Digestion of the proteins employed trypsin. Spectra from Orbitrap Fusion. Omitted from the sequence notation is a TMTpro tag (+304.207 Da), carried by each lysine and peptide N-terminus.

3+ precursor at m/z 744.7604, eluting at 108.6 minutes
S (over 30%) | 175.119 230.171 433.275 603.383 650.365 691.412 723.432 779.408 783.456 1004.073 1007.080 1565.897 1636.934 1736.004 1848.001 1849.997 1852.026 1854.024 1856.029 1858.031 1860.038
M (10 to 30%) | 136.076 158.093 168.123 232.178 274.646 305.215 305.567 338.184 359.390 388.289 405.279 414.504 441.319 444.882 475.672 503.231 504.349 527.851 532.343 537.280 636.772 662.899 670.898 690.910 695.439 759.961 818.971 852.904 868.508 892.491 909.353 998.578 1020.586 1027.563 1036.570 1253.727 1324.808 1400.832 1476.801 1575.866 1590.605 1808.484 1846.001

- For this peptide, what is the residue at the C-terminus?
  R = arginine.

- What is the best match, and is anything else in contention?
  QVAGTM[Oxidation]KLELAQYR
Reliability: near certain, 99%
Alternative assignments: none close

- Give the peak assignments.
  imm(Y) 136.076
y1-NH3 158.093
y1 175.119
whole tag 305.215
y2 338.184
a1 405.279
b1 433.275
a2 504.349
b2 532.343
y4 537.280
b3 603.383
y5 650.365
y8^2 662.899
b7^2 670.898
parent-CH4SO^3 723.432
y6 779.408
b9-NH3^2 783.456
y7 892.491
b13-H2O^2 1020.586
y8 1324.808
b9-NH3 1565.897
y12-CH4SO 1636.934
y13-CH4SO 1736.004

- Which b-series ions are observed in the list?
  b1, b2, b3 and b7.

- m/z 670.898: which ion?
  The peak at m/z 670.898 comes from b7^2, that is, the first 7 residues (QVAGTMK), charge 2+.

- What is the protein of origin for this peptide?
  ATP synthase F(1) complex subunit alpha, mitochondrial (Atp5f1a, Q03265), residues 428 to 441.

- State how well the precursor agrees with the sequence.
  Using the theoretical m/z of 744.7604, one obtains an error of 0.0 ppm.